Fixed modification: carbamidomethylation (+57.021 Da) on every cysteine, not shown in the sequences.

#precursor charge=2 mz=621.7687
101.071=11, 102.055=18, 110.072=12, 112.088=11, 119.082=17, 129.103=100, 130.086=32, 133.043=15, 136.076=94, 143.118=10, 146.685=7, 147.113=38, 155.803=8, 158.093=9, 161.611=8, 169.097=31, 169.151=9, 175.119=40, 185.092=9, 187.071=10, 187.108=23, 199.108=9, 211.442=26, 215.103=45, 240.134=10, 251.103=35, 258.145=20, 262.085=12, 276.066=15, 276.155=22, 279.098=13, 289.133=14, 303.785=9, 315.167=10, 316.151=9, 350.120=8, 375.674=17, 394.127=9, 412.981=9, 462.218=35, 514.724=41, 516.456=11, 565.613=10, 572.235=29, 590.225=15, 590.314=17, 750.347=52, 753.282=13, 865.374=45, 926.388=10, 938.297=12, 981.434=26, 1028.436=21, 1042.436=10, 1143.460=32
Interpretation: VDYDCKGEEK
Reliability: almost certain, 99%
Formula: C51H79N13O21S | Matched intensity: 68% | Backbone bonds with an ion: 8 of 9 | Neutral mass: 1241.523 Da | Cleavage: one end was not made by the enzyme | Order not fixed by the main ion series: G7-E8
Explained peaks: 129.10 y1-H2O; 136.08 imm Y; 750.35 y6; 865.37 y7; 215.10 b2; 514.72 y8 2+; 147.11 y1; 462.22 y4; 251.10 internal-DY-CO; 1143.46 y9; 130.09 y1-NH3; 572.24 y9 2+; 187.11 a2; 276.16 y2; 1028.44 y8; 258.15 y2-H2O; 102.06 imm E; 375.67 y6 2+; 590.31 y5; 276.07 internal-DC; 133.04 imm C(cam); 289.13 internal-CK; 279.10 internal-DY; 315.17 internal-KGE; 187.07 internal-GE; 394.13 internal-DYD

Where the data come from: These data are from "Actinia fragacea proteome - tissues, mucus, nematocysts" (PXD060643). Source species: Actinia fragacea. Recorded for this sample: extract: SDT buffer protein extract, trypsin digest. Peptides were generated by digestion with trypsin. Instrument used: Q Exactive HF. Fragmentation used: HCD.